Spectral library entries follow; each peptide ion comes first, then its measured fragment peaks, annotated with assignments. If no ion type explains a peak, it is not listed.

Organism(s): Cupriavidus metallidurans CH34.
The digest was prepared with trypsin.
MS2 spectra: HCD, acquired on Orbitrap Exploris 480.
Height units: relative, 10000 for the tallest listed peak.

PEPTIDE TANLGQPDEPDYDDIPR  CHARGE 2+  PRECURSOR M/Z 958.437
173.0919 875 [b2]
175.1185 1001 [y1]
200.1389 1615 [internal-NL-CO]
228.1350 920 [internal-NL]
272.1739 1409 [y2]
287.1342 3532 [b3]
382.2086 903 [b4-H2O]
385.2542 1761 [y3]
400.2230 1123 [b4]
500.2852 1886 [y4]
778.3752 2274 [y6]
990.4513 4056 [y8]
1119.4958 2599 [y9]
1331.5693 10000 [y11]
1516.6788 2104 [y13]
P(correct): 0.99

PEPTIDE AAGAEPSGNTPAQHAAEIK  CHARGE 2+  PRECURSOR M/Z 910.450
200.1028 10000 [b3]
243.1447 5564 [a4]
258.1089 2824 [internal-GAE]
260.1964 3286 [y2]
271.1406 5964 [b4]
272.1245 1704 [internal-AAE]
298.1391 1218 [internal-AEP]
329.1453 3576 [internal-AGAE]
355.1594 3476 [internal-GAEP]
356.1561 2972 [internal-PSGN]
372.1856 2628 [a5]
382.1713 1381 [b5-H2O]
389.2382 970 [y3]
400.1833 3478 [b5]
457.2033 1933 [internal-PSGNT]
460.2780 2202 [y4]
531.3127 2224 [y5]
668.3701 3984 [y6]
701.8534 994 [y14-H2O(2+)]
702.3535 1992 [y14-NH3(2+)]
710.8649 1950 [y14(2+)]
766.8734 1757 [y15-NH3(2+)]
964.5292 3272 [y9]
1179.5986 998 [y11]
1236.6302 1038 [y12]
1403.6942 2374 [y14-NH3]
1420.7301 4636 [y14]
P(correct): 0.99

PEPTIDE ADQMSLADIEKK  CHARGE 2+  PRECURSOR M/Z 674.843
147.1130 3986 [y1]
159.0758 2716 [a2]
187.0710 4656 [b2]
257.1957 1082 [y2-H2O]
275.2070 3411 [y2]
287.1378 1421 [a3]
297.1201 1314 [b3-H2O]
298.1044 1038 [b3-NH3]
300.1532 1362 [internal-LAD]
315.1295 7274 [b3]
358.1616 1830 [internal-DIE]
386.2379 1060 [y3-H2O]
404.2516 1760 [y3]
517.3342 3168 [y4]
572.8066 1854 [y10-H2O(2+)]
573.2979 2758 [y10-NH3(2+)]
632.3520 1429 [y5]
703.4016 4629 [y6]
816.4873 2362 [y7]
903.5170 10000 [y8]
1034.5515 5280 [y9]
P(correct): 0.99